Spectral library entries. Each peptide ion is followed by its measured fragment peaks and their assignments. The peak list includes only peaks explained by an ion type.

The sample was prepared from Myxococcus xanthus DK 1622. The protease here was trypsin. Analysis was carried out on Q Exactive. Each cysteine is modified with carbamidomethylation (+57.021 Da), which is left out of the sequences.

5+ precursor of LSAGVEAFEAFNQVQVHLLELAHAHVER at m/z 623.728
216.10   26 int. SAG; 219.11   31 int. AF; 243.11   43 int. NQ; 262.12   26 int. FN; 277.12   42 int. FE; 315.17   31 int. SAGV; 348.16   40 int. EAF; 540.29   34 y4; 557.29   31 b6; 611.33   47 y5;
628.33   44 b7; 665.03   24 y17^3; 712.89   68 y12^2; 714.05   32 y18^3; 714.39   74 y18^3 isotope; 748.39   41 y6; 762.43   37 y13^2; 775.40   28 b8; 817.95   27 y14-17^2; 819.42   36 y7;
826.45   100 y14^2; 875.99   59 y15^2; 932.51   23 y8; 997.04   29 y17^2; 1061.55   27 y9; 1174.63   37 y10
Confidence in the match: confident

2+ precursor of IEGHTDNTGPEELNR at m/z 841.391
175.12   18 y1; 409.22   22 a4; 437.22   33 b4; 682.81   24 y12-18^2; 691.82   28 y12^2; 720.33   31 y13^2; 814.40   37 y7; 832.39   66 precursor-18^2; 832.88   25 precursor-17^2; 1029.49   31 y9;
1144.53   67 y10; 1245.56   100 y11
Confidence in the match: confident

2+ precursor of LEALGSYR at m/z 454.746
84.05   4 imm(E-18); 86.10   100 imm(L/I); 102.06   8 imm(E); 136.08   7 imm(Y); 157.13   6 int. AL-28; 158.09   3 y1-17; 175.12   13 y1; 185.13   3 int. AL; 215.14   43 a2; 243.13   33 b2;
314.17   10 b3; 321.16   4 y2-17; 482.24   22 y4; 595.32   13 y5; 666.36   42 y6; 795.40   11 y7
Confidence in the match: confident